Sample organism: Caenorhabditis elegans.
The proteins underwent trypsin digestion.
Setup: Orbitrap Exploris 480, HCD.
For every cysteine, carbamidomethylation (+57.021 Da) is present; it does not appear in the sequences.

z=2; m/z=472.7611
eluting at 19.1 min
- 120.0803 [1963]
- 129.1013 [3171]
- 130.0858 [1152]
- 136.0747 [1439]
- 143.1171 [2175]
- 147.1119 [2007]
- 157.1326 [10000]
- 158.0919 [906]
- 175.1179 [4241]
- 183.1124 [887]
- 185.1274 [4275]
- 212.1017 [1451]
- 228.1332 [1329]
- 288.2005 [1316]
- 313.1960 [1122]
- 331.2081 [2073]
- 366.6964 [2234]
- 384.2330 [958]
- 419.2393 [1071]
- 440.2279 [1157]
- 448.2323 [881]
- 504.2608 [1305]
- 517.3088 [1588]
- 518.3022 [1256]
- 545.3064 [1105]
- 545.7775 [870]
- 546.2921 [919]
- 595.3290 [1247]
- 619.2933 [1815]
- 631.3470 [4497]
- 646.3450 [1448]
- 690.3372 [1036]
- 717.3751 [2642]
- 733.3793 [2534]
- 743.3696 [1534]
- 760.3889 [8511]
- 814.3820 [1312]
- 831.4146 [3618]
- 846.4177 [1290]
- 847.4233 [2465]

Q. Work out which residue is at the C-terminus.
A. Arginine, R.

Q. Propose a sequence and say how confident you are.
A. ALENSVGVR, probability 99%

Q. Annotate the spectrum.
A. 175.1179 = y1; 331.2081 = y3; 517.3088 = y5; 631.3470 = y6; 760.3889 = y7; 185.1274 = b2; 158.0919 = y1-NH3; 313.1960 = y3-H2O; 743.3696 = y7-NH3; 157.1326 = a2

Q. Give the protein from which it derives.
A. Structural maintenance of chromosomes protein 5 (smc-5, Q18237), residues 466 to 474.

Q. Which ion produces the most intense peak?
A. It is a2 at m/z 157.1326: the first 2 residues (AL), charge 1+, minus CO.

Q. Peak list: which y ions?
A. y1, y3, y5, y6 and y7.